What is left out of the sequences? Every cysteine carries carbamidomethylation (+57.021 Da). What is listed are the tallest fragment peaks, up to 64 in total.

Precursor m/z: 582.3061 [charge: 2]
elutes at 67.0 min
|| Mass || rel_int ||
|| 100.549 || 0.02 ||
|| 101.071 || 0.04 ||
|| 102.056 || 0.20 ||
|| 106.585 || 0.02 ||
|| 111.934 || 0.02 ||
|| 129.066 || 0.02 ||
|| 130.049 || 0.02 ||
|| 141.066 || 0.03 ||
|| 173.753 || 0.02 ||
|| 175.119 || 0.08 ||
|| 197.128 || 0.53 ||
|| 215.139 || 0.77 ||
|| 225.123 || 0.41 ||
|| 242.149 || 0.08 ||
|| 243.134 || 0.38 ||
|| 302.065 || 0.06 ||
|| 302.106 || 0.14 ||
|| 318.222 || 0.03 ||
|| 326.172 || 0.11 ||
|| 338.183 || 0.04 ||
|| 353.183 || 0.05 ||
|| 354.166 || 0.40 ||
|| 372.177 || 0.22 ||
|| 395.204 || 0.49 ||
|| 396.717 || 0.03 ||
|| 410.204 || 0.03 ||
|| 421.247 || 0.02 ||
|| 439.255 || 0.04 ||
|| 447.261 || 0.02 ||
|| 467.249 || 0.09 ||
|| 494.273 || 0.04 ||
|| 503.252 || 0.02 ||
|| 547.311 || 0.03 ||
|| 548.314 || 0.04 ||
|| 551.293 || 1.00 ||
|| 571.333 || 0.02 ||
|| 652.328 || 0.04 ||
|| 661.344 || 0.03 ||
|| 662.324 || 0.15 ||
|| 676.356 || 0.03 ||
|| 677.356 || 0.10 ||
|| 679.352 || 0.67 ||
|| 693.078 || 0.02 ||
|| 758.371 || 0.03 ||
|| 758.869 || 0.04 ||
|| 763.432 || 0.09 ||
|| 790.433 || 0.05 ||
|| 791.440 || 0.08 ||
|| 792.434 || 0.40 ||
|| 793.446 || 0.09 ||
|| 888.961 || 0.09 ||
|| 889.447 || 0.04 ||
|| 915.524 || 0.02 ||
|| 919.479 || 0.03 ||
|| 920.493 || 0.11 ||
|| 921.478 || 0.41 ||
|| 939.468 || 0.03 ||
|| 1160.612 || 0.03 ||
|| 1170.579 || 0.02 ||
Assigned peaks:
175.119,y1 +R
338.183,y2 +Y
395.204,y3 +G
494.273,y4 +V
551.293,y5 +G
679.352,y6 +Q
792.434,y7 +L
921.478,y8 +E
243.134,b2 +EL
372.177,b3 +E
662.324,y6-NH3
225.123,b2-H2O
354.166,b3-H2O
467.249,b4-H2O
652.328,b6-H2O
102.056,a1
215.139,a2
242.149,int(LQ)
101.071,imm Q
Interpretation: ELELQGVGYR
Conf.: almost certain
Also possible: none
Modified residues: none; Bond coverage: 8 of 9; Protein match: Large ribosomal subunit protein uL6 (rplF, A0A3Q8CJL7); Taxon: Liquorilactobacillus hordei; Precursor neutral mass: 1162.598 Da; Residues the ladder does not order: E1-L2

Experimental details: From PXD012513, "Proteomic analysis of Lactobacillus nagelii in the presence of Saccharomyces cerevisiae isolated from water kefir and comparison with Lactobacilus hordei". Cleaved with trypsin. Setup: Q Exactive HF, HCD.